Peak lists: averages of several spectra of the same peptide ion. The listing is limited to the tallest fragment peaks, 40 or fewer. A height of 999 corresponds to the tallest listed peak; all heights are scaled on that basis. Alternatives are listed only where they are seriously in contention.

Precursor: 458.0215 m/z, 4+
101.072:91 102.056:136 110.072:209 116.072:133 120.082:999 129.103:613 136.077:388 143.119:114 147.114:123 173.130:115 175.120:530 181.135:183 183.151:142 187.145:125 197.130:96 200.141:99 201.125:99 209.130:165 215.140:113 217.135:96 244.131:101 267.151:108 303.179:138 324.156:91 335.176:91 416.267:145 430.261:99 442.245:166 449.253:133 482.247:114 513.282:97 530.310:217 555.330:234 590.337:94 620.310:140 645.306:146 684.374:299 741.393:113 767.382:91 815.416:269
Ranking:
1) KFLDSKPSVLALNIQR: 90%
Modifications: none
Formula: C83H141N23O23
Matched intensity: 31%
Cleavages seen: 4 of 15
Peaks accounted for: 175.120 y(1); 303.179 y(2); 416.267 y(3); 530.310 y(4); 513.282 y(4)-NH3; 244.131 b(4)-NH3++; 101.072 immonium Q; 120.082 immonium F

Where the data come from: Derived from Escherichia coli. MS/MS fragmentation: HCD.